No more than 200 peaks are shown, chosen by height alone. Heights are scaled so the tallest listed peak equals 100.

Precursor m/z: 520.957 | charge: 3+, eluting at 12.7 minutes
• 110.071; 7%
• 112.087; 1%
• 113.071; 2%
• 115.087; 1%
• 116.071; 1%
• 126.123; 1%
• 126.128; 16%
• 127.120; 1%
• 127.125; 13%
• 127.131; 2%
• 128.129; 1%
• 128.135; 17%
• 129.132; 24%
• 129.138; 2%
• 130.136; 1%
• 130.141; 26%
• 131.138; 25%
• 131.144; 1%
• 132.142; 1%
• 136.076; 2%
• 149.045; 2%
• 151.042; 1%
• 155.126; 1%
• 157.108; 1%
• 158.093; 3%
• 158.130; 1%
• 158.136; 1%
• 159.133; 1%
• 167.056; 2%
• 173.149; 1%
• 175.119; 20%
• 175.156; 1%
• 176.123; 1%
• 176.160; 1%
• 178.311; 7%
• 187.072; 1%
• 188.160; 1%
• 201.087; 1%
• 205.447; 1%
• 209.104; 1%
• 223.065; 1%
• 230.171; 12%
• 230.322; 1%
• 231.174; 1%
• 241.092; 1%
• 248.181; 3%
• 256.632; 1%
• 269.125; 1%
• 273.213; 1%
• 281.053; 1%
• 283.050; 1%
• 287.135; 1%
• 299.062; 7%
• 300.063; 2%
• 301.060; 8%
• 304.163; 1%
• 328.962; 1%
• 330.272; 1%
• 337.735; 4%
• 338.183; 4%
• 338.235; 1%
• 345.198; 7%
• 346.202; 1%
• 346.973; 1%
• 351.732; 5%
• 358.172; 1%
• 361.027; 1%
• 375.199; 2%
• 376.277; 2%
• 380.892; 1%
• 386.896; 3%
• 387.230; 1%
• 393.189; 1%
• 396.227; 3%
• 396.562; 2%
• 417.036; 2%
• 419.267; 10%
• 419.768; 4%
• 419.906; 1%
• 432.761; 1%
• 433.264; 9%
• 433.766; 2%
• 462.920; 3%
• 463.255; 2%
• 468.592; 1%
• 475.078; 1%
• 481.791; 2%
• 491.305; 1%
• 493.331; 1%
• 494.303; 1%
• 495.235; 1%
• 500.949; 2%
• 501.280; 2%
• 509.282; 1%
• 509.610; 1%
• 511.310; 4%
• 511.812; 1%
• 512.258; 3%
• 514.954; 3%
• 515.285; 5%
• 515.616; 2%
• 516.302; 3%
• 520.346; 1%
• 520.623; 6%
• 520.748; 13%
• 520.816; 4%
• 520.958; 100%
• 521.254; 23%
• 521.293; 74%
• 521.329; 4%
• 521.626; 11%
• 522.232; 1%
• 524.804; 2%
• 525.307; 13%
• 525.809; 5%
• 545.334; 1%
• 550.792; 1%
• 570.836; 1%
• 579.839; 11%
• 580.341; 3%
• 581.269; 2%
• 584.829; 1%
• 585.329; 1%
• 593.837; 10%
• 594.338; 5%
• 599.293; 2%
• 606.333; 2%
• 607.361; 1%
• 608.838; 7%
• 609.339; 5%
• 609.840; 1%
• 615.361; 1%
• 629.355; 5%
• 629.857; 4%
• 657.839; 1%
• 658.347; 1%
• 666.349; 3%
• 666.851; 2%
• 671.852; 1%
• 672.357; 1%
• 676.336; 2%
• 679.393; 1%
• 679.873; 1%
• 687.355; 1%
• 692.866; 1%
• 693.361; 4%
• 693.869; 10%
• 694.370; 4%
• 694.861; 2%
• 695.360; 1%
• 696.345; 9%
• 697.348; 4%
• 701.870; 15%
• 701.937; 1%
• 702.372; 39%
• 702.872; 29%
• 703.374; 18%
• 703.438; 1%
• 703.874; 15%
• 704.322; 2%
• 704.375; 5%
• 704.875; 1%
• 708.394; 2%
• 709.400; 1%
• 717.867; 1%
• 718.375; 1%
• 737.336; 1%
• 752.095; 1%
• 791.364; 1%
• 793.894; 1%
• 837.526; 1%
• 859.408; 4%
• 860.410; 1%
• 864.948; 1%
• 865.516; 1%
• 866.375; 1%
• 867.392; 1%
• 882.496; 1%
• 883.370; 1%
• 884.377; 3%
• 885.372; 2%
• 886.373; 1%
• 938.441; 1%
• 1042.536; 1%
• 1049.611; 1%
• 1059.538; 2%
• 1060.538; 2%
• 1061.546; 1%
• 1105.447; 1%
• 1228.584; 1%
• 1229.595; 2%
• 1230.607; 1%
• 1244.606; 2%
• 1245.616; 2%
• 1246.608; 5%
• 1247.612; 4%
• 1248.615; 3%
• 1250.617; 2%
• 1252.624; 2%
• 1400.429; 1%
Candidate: [TMT6plex]-DK[TMT6plex]YPSHAER
How sure: 0.99
PTMs: a TMT 6/10/11-plex tag on the N-terminus and a TMT 6/10/11-plex tag on K2
Theoretical neutral mass: 1559.8462 Da
Share of listed intensity explained: 56%
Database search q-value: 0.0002
Taxon: Arabidopsis thaliana
Measured neutral mass: 1559.849 Da
Order taken from the database: none
Annotation:
  175.119 y1
  304.163 y2
  375.199 y3
  512.258 y4
  256.632 y4^2
  599.293 y5
  696.345 y6
  859.408 y7
  608.838 y8^2
  345.198 b1
  351.732 b2^2
  865.516 b3
  433.264 b3^2
  481.791 b4^2
  1049.611 b5
  525.307 b5^2
  593.837 b6^2
  629.355 b7^2
  693.869 b8^2
  157.108 y1-H2O
  158.093 y1-NH3
  287.135 y2-NH3
  358.172 y3-NH3
  495.235 y4-NH3
  516.302 b5-H2O^2
  584.829 b6-H2O^2
  837.526 a3
  514.954 parent-H2O^3
  515.285 parent-NH3^3
  520.958 parent^3
  393.189 int PSHA
  522.232 int PSHAE
  110.071 imm(H)
  112.087 imm(R-NH3)
  136.076 imm(Y)
  230.171 intact tag
  126.123 tag reporter
  126.128 tag reporter
  127.120 tag reporter
  127.125 tag reporter
  127.131 tag reporter
  128.129 tag reporter
  128.135 tag reporter
  129.132 tag reporter
  129.138 tag reporter
  130.136 tag reporter
  130.141 tag reporter
  131.138 tag reporter
  131.144 tag reporter
  132.142 tag reporter M+1
  176.123 y1 M+1
  231.174 intact tag M+1
  346.202 b1 M+1
  433.766 b3^2 M+1
  515.616 parent-NH3^3 M+1
  521.293 parent^3 M+1
  521.626 parent^3 M+2
  525.809 b5^2 M+1
  585.329 b6-H2O^2 M+1
  594.338 b6^2 M+1
  609.339 y8^2 M+1
  609.840 y8^2 M+2
  629.857 b7^2 M+1
  694.370 b8^2 M+1
  697.348 y6 M+1
  860.410 y7 M+1

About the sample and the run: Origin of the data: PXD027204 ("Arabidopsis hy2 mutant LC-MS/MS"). organism=Arabidopsis thaliana. The sample: strain: Col-4; material: seedlings; genotype: wild type; medium: half-strength Murashige and Skoog, 1% sucrose, agar; fraction: 5. Cleaved with trypsin. Which instrument and fragmentation? Orbitrap Fusion Lumos and HCD.